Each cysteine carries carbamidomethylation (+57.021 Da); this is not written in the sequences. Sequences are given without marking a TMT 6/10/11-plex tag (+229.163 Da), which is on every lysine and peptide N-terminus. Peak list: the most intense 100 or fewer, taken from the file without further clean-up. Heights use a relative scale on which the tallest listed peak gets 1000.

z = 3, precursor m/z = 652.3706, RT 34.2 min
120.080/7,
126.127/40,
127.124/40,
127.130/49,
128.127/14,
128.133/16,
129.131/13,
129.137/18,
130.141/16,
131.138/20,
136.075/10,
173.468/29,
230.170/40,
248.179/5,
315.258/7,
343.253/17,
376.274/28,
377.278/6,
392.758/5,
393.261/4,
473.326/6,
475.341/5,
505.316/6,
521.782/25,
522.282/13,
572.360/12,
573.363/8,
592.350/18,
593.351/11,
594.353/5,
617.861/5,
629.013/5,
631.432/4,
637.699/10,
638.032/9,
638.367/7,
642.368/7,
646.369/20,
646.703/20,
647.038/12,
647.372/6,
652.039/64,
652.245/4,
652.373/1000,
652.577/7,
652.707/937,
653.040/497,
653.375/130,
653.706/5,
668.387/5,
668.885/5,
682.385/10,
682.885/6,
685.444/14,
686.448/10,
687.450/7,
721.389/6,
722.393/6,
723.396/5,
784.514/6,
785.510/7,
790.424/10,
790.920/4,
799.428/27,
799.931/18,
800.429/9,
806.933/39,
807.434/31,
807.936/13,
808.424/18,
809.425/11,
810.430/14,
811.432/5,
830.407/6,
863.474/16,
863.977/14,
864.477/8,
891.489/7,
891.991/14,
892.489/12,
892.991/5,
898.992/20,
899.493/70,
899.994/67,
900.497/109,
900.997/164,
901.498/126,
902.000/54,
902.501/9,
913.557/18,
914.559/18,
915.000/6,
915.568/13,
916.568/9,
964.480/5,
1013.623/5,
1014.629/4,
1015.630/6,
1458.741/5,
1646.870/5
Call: ITQIVEVISESEK, carrying a sodium ion in place of a proton (+21.982 Da) at an undetermined site (90%)
Observed mass: 1954.090 Da
Annotated peaks: y1 at 376.274; y2 at 505.316; y3 at 592.350; y4 at 721.389; y5 at 808.424; y12²⁺ at 806.933; b1 at 343.253; b3 at 572.360; b4 at 685.444; b5 at 784.514; a1 at 315.258; parent-H2O³⁺ at 646.369; parent³⁺ at 652.373; cleaved tag at 230.170; reporter at 126.127; reporter at 127.124; reporter at 127.130; reporter at 128.127; reporter at 128.133; reporter at 129.131; reporter at 129.137; reporter at 130.141; reporter at 131.138; y1+i at 377.278; b3+i at 573.363; y3+i at 593.351; y3+2i at 594.353; parent-H2O³⁺+i at 646.703; parent-H2O³⁺+2i at 647.038; parent-H2O³⁺+3i at 647.372; parent³⁺+i at 652.707; parent³⁺+2i at 653.040; parent³⁺+3i at 653.375; b4+i at 686.448; b4+2i at 687.450; y4+i at 722.393; y4+2i at 723.396; y12²⁺+i at 807.434; y12²⁺+2i at 807.936; y5+i at 809.425

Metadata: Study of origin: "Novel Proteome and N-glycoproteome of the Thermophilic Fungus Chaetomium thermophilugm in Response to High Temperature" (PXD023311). The sample was obtained from Thermochaetoides thermophila. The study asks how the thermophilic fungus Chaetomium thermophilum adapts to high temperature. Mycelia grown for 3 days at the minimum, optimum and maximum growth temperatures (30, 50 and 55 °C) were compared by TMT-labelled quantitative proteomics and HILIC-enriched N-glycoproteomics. The sample was digested using trypsin. Instrument = Q Exactive Plus; fragmentation = HCD.